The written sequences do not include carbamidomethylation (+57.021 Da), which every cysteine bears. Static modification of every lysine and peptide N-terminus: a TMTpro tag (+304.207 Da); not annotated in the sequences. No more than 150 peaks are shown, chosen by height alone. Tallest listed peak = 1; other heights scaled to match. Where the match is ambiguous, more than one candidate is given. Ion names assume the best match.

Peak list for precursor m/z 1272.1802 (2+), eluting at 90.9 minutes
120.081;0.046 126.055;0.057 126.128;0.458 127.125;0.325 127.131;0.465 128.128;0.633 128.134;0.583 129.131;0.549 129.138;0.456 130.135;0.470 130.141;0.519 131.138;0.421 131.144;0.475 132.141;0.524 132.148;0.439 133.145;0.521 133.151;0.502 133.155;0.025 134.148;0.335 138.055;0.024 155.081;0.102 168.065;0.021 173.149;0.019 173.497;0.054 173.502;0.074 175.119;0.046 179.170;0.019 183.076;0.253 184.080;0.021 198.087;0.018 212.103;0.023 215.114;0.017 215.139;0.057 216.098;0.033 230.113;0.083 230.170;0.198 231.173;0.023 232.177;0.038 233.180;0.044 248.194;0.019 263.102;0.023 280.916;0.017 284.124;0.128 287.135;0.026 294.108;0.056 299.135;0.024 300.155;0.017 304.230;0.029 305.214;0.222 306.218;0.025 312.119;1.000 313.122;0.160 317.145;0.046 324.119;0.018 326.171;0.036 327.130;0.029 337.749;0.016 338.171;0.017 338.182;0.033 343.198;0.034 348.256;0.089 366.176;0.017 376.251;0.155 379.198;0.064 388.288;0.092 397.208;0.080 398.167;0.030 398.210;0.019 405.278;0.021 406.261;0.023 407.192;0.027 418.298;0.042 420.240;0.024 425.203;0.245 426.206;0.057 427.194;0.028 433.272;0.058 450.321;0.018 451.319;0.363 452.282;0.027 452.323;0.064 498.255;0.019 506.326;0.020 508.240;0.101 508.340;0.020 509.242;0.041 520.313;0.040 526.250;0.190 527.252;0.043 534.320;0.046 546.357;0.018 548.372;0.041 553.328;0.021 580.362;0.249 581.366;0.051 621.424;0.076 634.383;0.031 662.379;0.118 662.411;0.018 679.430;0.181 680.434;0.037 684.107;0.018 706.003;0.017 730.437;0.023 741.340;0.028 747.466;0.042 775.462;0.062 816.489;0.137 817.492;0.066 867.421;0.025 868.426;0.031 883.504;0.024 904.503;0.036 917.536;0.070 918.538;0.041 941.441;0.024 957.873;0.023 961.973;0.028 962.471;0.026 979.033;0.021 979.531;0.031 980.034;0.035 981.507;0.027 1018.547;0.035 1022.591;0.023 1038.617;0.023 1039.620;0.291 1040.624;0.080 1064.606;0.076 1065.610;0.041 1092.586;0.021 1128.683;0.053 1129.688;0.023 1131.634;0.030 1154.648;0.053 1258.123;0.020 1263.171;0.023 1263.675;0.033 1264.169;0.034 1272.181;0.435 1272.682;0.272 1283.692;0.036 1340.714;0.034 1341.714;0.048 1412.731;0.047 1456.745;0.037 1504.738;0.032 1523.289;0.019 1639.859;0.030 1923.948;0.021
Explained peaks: 451.319: y1 +K, 621.424: y3 +GL, 1039.620: y6 +FRD, 1154.648: y7 +D, 1283.692: y8 +E, 1412.731: y9 +E, 1639.859: y11 +NI, 376.251: b1 +A, 433.272: b2 +G, 534.320: b3 +T, 662.379: b4 +Q, 775.462: b5 +I, 904.503: b6 +E, 1018.547: b7 +N, 1131.634: b8 +I, 1504.738: b11 +EED, 961.973: b14^2 +FRD, 1022.591: y6-NH3, 348.256: a1, 405.278: a2, 506.326: a3, 634.383: a4, 747.466: a5, 1263.171: precursor-H2O^2, 1272.181: precursor^2, 287.135: int(GTQ), 343.198: int(TQI), 120.081: imm F, 305.214: tag ion, 126.128: reporter ion, 127.125: reporter ion, 127.131: reporter ion, 128.128: reporter ion, 128.134: reporter ion, 129.131: reporter ion, 129.138: reporter ion, 130.135: reporter ion, 130.141: reporter ion, 131.138: reporter ion, 131.144: reporter ion, 132.141: reporter ion, 132.148: reporter ion, 133.145: reporter ion, 133.151: reporter ion, 133.155: reporter ion, 134.148: reporter ion, 306.218: tag ion M+1, 452.323: y1 M+1, 962.471: b14^2 M+1, 1040.624: y6 M+1, 1263.675: precursor-H2O^2 M+1, 1264.169: precursor-H2O^2 M+2, 1272.682: precursor^2 M+1
Plausible peptides:
#1 AGTQIENIEEDFRDGLK | 0.99
Molecular formula: C98[13C]14H181N25[15N]4O37
Calculated mass: 2542.3524 Da
Bond coverage: 13 of 16
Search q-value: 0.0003
Neutral mass: 2542.346 Da

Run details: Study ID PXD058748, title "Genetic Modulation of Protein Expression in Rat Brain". The sample comes from Rattus norvegicus. The enzyme used for digestion was trypsin. Mass spectrometer Orbitrap Fusion, fragmentation HCD.